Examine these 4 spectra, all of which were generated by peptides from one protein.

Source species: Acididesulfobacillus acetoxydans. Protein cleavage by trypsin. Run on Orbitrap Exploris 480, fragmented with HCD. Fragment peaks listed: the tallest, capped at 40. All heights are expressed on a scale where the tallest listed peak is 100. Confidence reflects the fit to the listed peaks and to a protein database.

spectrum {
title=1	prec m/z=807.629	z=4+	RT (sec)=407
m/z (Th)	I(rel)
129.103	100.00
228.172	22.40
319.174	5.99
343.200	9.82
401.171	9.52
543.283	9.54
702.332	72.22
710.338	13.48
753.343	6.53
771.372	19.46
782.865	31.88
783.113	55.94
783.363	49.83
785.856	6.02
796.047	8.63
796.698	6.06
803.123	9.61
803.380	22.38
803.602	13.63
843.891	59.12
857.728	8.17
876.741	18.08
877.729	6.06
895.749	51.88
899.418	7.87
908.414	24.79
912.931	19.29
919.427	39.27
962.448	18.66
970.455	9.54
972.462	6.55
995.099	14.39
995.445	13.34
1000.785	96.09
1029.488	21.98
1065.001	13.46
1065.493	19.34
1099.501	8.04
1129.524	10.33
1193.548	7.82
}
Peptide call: VKDEAGGGQGAEAGGKEPGEPRQTAEESGESGR, probability 0.99
Peaks accounted for: y31 3+ (1000.785), y13 2+ (702.332), y16 2+ (843.891), y32 4+ iso1 (783.113), y28 3+ (895.749), y32 4+ iso2 (783.363), y29 3+ (919.427), y32 4+ (782.865), y17 2+ (908.414), b2 (228.172), parent-NH3 4+ (803.380), y20 2+ (1029.488), b17 2+ (771.372), b20 2+ (912.931), y30 3+ (962.448), y27 3+ (876.741), y21 3+ (710.338), y21 2+ (1065.001), y22 2+ (1129.524), b3 (343.200), parent-H2O 4+ (803.123), b5 (543.283), b11 (970.455), y24 3+ (796.047), y26 3+ (857.728), b12 (1099.501), b10 (899.418), y24 2+ (1193.548), y18 2+ (972.462), y22 3+ (753.343), y3 (319.174)

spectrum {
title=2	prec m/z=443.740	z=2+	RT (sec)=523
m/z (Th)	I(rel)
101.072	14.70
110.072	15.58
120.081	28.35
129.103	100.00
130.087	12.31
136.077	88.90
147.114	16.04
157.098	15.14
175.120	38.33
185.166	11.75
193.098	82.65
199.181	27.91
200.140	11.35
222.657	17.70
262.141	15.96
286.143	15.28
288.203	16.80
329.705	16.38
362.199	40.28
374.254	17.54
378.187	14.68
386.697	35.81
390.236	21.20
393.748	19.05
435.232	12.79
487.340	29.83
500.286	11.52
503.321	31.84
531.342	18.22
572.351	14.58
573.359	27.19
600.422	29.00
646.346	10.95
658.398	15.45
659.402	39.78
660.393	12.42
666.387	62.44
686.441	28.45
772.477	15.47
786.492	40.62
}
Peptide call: GYYLKDK, probability 0.98
Peaks accounted for: y1-H2O (129.103), immonium Y (136.077), a2 (193.098), y5 (666.387), y4 (503.321), y3 (390.236), y1 (147.114), y2 (262.141), y1-NH3 (130.087)
Looks chimeric with: VGELIAKR (2+, m/z 443.28): b2 (157.098), y1 (175.120), b3 (286.143), y3 (374.254), y4 (487.340), y5 (600.422), y7 (786.492)

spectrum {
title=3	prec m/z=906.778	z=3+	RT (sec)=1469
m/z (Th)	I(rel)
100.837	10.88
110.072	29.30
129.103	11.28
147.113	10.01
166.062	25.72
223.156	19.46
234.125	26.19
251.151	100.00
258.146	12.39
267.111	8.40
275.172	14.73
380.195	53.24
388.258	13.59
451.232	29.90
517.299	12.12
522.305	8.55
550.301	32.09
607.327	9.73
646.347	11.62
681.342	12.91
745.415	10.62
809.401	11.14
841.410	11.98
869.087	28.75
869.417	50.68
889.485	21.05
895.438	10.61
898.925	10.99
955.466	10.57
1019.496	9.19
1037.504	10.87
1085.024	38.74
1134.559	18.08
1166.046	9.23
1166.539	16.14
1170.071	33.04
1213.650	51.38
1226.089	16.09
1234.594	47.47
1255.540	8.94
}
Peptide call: LHEAVMQIDSEDHPGNTVVEELQK, probability 0.99
Peaks accounted for: b2 (251.151), b3 (380.195), y11 (1213.650), y23 3+ iso1 (869.417), y22 2+ (1234.594), y19 2+ (1085.024), y21 2+ (1170.071), b5 (550.301), b4 (451.232), immonium H (110.072), y23 3+ (869.087), a2 (223.156), y20 2+ (1134.559), b21 2+ iso1 (1166.539), y22-NH3 2+ (1226.089), y2 (275.172), y3 (388.258), b6 (681.342), y2-NH3 (258.146), y4 (517.299), y15 2+ (841.410), y5 (646.347), y1-H2O (129.103), b7 (809.401), y16 2+ (898.925), b9 (1037.504), y6 (745.415), y17 2+ (955.466), y1 (147.113), y11 2+ (607.327), b21 2+ (1166.046), y18 2+ (1019.496), a5 (522.305), HE internal (267.111)

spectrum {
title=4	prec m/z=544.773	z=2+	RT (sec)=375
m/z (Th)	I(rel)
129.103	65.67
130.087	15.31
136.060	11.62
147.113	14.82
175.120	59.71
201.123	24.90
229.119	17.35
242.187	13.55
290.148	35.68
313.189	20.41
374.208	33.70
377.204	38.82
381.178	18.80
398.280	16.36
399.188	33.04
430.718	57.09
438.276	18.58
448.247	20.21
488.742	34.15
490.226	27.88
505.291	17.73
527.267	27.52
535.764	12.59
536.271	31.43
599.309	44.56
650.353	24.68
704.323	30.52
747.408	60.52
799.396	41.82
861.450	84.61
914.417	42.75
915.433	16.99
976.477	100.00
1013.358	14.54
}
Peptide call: LDRVDAEDR, probability 0.99
Peaks accounted for: y1 (175.120), y7 2+ (430.718), b5 (599.309), b8 (914.417), b7 (799.396), y2 (290.148), y6 (704.323), y4 (490.226), a2 (201.123), b2 (229.119), parent-H2O 2+ (535.764)
Looks chimeric with: IDGGPPDYKK (2+, m/z 545.28): y1 (147.113), y5 (650.353), y6 (747.408), y8 (861.450), y9 (976.477)

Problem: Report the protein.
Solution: Protein GrpE (grpE, A0A8S0VVF0).

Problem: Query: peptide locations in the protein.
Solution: LDRVDAEDR (20-28), VKDEAGGGQGAEAGGKEPGEPRQTAEESGESGR (39-71), LHEAVMQIDSEDHPGNTVVEELQK (219-242), GYYLKDK (243-249).

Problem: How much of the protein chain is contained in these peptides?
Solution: 28% (73 of 260 residues).